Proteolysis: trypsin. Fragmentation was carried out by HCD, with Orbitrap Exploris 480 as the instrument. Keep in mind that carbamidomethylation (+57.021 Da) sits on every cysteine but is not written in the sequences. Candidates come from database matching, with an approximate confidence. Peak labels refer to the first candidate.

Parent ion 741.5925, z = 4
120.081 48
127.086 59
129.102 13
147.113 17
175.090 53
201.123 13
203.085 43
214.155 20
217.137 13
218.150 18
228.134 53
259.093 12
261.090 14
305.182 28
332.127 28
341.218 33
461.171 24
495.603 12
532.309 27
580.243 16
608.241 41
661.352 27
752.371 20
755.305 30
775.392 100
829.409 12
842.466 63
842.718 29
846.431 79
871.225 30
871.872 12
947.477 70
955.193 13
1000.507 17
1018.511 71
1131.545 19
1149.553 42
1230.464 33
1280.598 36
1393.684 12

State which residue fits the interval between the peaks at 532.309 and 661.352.
A difference of 129.043 is observed; it matches glutamate (E), residue mass 129.043.

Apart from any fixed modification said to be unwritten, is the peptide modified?
None to report.

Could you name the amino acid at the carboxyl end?
Lysine, K.

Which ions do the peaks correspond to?
120.081 -> Imm-F | 129.102 -> y1-H2O | 147.113 -> y1 | 175.090 -> a2 | 201.123 -> y2-NH3 | 203.085 -> b2 | 218.150 -> y2 | 228.134 -> int. VQ | 259.093 -> int. EE | 261.090 -> int. ME | 305.182 -> y3 | 332.127 -> b3 | 341.218 -> int. LVQ | 461.171 -> b4 | 532.309 -> y5 | 580.243 -> a5 | 608.241 -> b5 | 661.352 -> y6 | 752.371 -> y14-H2O²⁺ | 755.305 -> b6 | 775.392 -> y7 | 829.409 -> y8-NH3 | 846.431 -> y8 | 947.477 -> y9 | 1000.507 -> y10-H2O | 1018.511 -> y10 | 1131.545 -> y11-H2O | 1149.553 -> y11 | 1230.464 -> b11 | 1280.598 -> y12 | 1393.684 -> y13

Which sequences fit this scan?
AMEEFFSDSGELVQIMMATANENLSAK
Probability correct: 99%

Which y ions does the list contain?
y1, y2, y3, y5, y6, y7, y8, y9, y10, y11, y12 and y13.

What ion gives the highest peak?
That peak, m/z 775.392, is y7: the last 7 residues (NENLSAK), charge 1+.

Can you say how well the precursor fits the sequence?
m/z calculated: 741.5922. Resulting error: +0.4 ppm.